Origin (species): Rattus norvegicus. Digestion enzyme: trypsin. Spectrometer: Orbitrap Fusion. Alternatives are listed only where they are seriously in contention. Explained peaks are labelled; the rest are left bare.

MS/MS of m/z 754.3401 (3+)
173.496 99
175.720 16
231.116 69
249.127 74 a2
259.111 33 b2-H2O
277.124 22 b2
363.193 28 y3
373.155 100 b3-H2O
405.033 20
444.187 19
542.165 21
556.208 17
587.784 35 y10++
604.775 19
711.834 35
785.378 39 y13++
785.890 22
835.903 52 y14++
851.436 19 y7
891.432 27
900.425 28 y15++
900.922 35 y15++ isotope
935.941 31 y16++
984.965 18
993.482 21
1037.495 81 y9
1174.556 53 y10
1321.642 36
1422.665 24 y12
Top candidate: EFNAETFTFHADIC[Carboxymethyl]TLSEK 90%
PTMs: carboxymethylation on C14 | Precursor error: -0.4 ppm | Matched intensity: 60% | Backbone bonds with an ion: 10 of 18 | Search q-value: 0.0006 | Neutral mass: 2259.998 Da | Order not fixed by the main ion series: E1-F2, T8-F9, A11-D12, I13-L16, S17-K19